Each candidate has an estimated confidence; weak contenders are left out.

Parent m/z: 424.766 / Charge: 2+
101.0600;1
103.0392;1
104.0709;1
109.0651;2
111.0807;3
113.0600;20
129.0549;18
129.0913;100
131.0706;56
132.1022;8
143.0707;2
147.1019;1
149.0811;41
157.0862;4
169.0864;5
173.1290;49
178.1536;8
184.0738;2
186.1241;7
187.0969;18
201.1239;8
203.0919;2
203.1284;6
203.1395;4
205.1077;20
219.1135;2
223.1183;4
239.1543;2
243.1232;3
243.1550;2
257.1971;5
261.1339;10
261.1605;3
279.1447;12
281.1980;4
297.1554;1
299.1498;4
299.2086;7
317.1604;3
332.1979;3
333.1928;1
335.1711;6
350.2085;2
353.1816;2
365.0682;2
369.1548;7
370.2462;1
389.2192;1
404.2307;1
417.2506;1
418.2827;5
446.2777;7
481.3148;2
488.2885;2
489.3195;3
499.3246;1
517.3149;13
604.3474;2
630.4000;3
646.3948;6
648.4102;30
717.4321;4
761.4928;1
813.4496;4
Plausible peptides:
  SLGKIFAL 99%
Modified residues: none; Molecular formula: C41H69N9O10; Monoisotopic mass: 847.5167 Da; Intensity explained: 24%; Cleavages seen: 5 of 7; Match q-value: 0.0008; Measured neutral mass: 847.517 Da
Peak annotations:
101.0600;1 ?
103.0392;1 ?
104.0709;1 ?
109.0651;2 ?
111.0807;3 ?
113.0600;20 ?
129.0549;18 ?
129.0913;100 ?
131.0706;56 ?
132.1022;8 y1
143.0707;2 ?
147.1019;1 ?
149.0811;41 ?
157.0862;4 ?
169.0864;5 ?
173.1290;49 a2
178.1536;8 ?
184.0738;2 ?
186.1241;7 ?
187.0969;18 ?
201.1239;8 b2
203.0919;2 ?
203.1284;6 ?
203.1395;4 y2
205.1077;20 ?
219.1135;2 ?
223.1183;4 ?
239.1543;2 ?
243.1232;3 ?
243.1550;2 ?
257.1971;5 ?
261.1339;10 ?
261.1605;3 ?
279.1447;12 ?
281.1980;4 ?
297.1554;1 ?
299.1498;4 ?
299.2086;7 int(LGK)
317.1604;3 ?
332.1979;3 y3-H2O
333.1928;1 ?
335.1711;6 ?
350.2085;2 y3
353.1816;2 ?
365.0682;2 ?
369.1548;7 ?
370.2462;1 ?
389.2192;1 ?
404.2307;1 ?
417.2506;1 ?
418.2827;5 ?
446.2777;7 int(GKIF)
481.3148;2 b5-H2O
488.2885;2 ?
489.3195;3 ?
499.3246;1 b5
517.3149;13 ?
604.3474;2 ?
630.4000;3 ?
646.3948;6 b6
648.4102;30 y6
717.4321;4 b7
761.4928;1 y7
813.4496;4 ?

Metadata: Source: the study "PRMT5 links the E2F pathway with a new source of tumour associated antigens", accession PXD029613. Sample from Homo sapiens. HLA class I complexes immunoprecipitated with W6/32 antibody, eluted with acetic acid, peptides separated on ProSwift RP-1S into two pooled fractions (even/odd), label-free, Orbitrap Fusion Lumos. Conditions of this sample: strain: HCT116; material: colon cancer cells. These peptides were analyzed without prior protease digestion. Note that the instrument was Orbitrap Fusion Lumos.